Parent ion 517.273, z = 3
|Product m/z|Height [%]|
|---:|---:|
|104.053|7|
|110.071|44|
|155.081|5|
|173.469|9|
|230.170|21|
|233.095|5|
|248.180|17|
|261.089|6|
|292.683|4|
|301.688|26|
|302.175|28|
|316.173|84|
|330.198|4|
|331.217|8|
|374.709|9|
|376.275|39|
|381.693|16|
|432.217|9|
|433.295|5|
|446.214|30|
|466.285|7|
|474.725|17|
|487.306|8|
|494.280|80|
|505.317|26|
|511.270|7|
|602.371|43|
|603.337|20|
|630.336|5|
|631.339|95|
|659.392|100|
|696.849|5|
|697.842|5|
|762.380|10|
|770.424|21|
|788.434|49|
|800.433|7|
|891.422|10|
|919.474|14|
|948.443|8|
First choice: [+229.1629]-TYHMEGPEK[+229.1629]
Match confidence: confident, 99%
PTMs: a TMT 6/10/11-plex tag on the N-terminus and a TMT 6/10/11-plex tag on K9; Cleavages seen: 8 of 8; Source protein: Nucleoporin NUP170 (NUP170, G0S7B6); Protein positions: 338-346; Protein's organism: Chaetomium thermophilum
Peak annotations: y1 +K[+229.1629] 376.275, y2 +E 505.317, y3 +P 602.371, y3++ 301.688, y4 +G 659.392, y4++ 330.198, y5 +E 788.434, y6 +M 919.474, b1 +[+229.1629]-T 331.217, b2 +Y 494.280, b3 +H 631.339, b3++ 316.173, b4 +M 762.380, b4++ 381.693, b5 +E 891.422, b5++ 446.214, b6 +G 948.443, b6++ 474.725, y2-H2O 487.306, y3-H2O++ 292.683, y5-H2O 770.424, a2 466.285, precursor-H2O+++ 511.270, int. GP 155.081, int. ME-CO 233.095, int. ME 261.089, imm. M 104.053, imm. H 110.071, whole tag 230.170

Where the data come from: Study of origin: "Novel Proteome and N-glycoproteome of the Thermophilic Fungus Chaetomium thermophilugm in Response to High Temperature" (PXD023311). Sample species: Thermochaetoides thermophila. Experimental condition: strain: CGMCC 3.17990; material: mycelium; medium: CCM medium; time: 3 days growth; temperature: 30, 50 and 55 °C mixed in one TMT set; fraction: 11. Protease: trypsin. Instrument: Q Exactive Plus; fragmentation: HCD.